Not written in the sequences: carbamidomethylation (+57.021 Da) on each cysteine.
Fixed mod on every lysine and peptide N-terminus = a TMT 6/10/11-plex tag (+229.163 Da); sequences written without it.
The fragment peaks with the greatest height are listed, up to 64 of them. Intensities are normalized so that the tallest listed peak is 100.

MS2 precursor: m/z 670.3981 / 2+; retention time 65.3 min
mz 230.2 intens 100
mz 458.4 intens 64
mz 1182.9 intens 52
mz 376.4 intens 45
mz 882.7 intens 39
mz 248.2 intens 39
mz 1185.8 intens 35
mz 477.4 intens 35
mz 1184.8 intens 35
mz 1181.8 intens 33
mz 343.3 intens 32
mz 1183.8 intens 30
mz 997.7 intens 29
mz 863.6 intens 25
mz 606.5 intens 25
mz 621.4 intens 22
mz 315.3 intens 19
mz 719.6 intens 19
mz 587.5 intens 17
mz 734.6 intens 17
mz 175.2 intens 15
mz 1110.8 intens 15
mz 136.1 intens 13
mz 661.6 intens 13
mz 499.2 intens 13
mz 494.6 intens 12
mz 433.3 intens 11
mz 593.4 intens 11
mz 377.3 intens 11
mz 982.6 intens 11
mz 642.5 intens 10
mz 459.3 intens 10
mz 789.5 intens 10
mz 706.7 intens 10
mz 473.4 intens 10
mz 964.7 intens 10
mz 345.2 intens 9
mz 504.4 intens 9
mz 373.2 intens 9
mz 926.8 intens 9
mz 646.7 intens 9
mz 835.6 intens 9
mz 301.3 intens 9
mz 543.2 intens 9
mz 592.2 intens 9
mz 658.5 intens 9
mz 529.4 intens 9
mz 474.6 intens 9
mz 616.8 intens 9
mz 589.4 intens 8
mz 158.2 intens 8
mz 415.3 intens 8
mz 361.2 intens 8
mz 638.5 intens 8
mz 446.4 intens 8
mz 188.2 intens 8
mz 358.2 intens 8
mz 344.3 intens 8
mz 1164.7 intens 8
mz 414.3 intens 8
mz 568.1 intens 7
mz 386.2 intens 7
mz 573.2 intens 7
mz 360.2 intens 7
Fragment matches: 458.4 is b2 | 376.4 is y1 | 882.7 is y5 | 477.4 is y2 | 343.3 is b1 | 997.7 is y6 | 863.6 is b5 | 606.5 is y3 | 621.4 is b3 | 315.3 is a1 | 719.6 is y4 | 734.6 is b4 | 136.1 is imm. Y | 661.6 is prec-H2O++ | 377.3 is y1 13C | 459.3 is b2 13C | 964.7 is b6 | 835.6 is a5 | 589.4 is y3-NH3 | 360.2 is y4++
Possible peptides:
1. LDYLETK: 0.99
Formula: C56[13C]8H104N10[15N]2O18
Calculated monoisotopic mass: 1338.7801 Da
Matched intensity: 40%
Cleavages seen: 6 of 6
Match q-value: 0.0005
Protein match: Protocadherin Fat 1 (FAT1, Q14517)
Location: 210-216
Taxon: Homo sapiens
Order taken from the database: none

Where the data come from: Sample species: Homo sapiens. Cleaved with trypsin. Acquisition: HCD on Orbitrap Fusion. Fragment tolerance: 0.5 m/z.